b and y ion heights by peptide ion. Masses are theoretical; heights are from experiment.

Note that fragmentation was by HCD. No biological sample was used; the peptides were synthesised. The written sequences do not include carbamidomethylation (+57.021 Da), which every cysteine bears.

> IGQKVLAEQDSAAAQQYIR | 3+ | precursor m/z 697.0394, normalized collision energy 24
BEGIN PEAKS
  171.1128 4 "b2"
  175.1190 27 "y1"
  288.2030 17 "y2"
  290.1661 1 "y4²⁺"
  299.1714 7 "b3"
  354.1954 9 "y5²⁺"
  355.7316 1 "b7²⁺"
  389.7140 11 "y6²⁺"
  420.2529 5 "b8²⁺"
  425.2325 14 "y7²⁺"
  427.2664 5 "b4"
  451.2664 27 "y3"
  460.7511 7 "y8²⁺"
  484.2822 12 "b9²⁺"
  504.2671 7 "y9²⁺"
  526.3348 14 "b5"
  541.7957 32 "b10²⁺"
  561.7805 2 "y10²⁺"
  579.3250 41 "y4"
  585.3117 31 "b11²⁺"
  620.8303 22 "b12²⁺"
  625.8098 6 "y11²⁺"
  639.4188 29 "b6"
  656.3488 20 "b13²⁺"
  691.8674 8 "b14²⁺"
  707.3835 66 "y5"
  710.4559 24 "b7"
  725.8497 2 "y13²⁺"
  755.8966 5 "b15²⁺"
  778.4206 100 "y6"
  782.3917 1 "y14²⁺"
  819.9259 6 "b16²⁺"
  831.9259 1 "y15²⁺"
  839.4985 24 "b8"
  849.4577 100 "y7"
  895.9734 3 "y16²⁺"
  901.4576 6 "b17²⁺"
  920.4948 34 "y8"
  957.9996 2 "b18²⁺"
  960.0027 1 "y17²⁺"
  967.5571 9 "b9"
  988.5134 6 "y18²⁺"
  1007.5269 23 "y9"
  1082.5841 8 "b10"
  1122.5538 18 "y10"
  1169.6161 4 "b11"
  1240.6532 5 "b12"
  1250.6124 1 "y11"
  1311.6903 4 "b13"
  1379.6550 1 "y12"
  1382.7274 2 "b14"
  1510.7860 1 "b15"
END PEAKS

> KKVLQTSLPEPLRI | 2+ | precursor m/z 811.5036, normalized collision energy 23
BEGIN PEAKS
  257.1972 25 "b2"
  356.2656 27 "b3"
  469.3497 29 "b4"
  498.3398 49 "y4"
  597.4083 27 "b5"
  698.4559 16 "b6"
  724.4352 100 "y6"
  747.4561 76 "y13²⁺"
  837.5193 20 "y7"
  898.5720 67 "b8"
  924.5513 34 "y8"
  1025.5990 44 "y9"
  1124.6674 26 "b10"
  1153.6576 33 "y10"
  1266.7416 30 "y11"
  1365.8101 24 "y12"
END PEAKS

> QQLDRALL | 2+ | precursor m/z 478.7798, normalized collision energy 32
BEGIN PEAKS
  132.1019 44 "y1"
  245.1860 11 "y2"
  257.1244 10 "b2"
  316.2231 1 "y3"
  321.1719 1 "b5²⁺"
  350.7213 2 "y6²⁺"
  356.6905 5 "b6²⁺"
  370.2085 1 "b3"
  413.2325 47 "b7²⁺"
  414.7505 1 "y7²⁺"
  472.3242 27 "y4"
  587.3511 58 "y5"
  641.3365 1 "b5"
  700.4352 100 "y6"
  712.3737 3 "b6"
  825.4577 2 "b7"
  828.4938 10 "y7"
END PEAKS